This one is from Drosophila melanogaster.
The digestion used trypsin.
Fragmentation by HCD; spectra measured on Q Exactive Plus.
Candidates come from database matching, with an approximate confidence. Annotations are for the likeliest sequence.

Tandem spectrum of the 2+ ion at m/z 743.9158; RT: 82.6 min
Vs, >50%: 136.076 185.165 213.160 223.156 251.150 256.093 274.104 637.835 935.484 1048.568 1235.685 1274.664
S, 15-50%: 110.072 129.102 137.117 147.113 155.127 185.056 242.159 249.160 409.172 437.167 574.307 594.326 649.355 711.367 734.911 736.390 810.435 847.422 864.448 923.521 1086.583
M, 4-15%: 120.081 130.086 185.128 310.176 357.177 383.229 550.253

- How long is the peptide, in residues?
  13 amino acid residues.

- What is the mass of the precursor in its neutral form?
  1485.817 Da, the result of (m/z minus 1.00728) times 2.

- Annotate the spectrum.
  - a2+, 185.165
- y11++, 637.835
- immonium Y, 136.076
- b2+, 213.160
- y11+, 1274.664
- y6+, 711.367
- immonium H, 110.072
- y8+, 923.521
- y7+, 810.435
- y1-H2O+, 137.117
- y2+, 242.159
- y9+, 1086.583
- y5+, 574.307
- y1+, 155.127
- p-H2O++, 734.911
- b4-H2O+, 383.229
- immonium F, 120.081

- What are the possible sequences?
  LVSTYLVHNAFSK(+8)
Estimated probability: 99%
Next best: none found

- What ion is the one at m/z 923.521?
  m/z 923.521 corresponds to y8+, i.e. the last 8 residues (LVHNAFSK), charge 1+.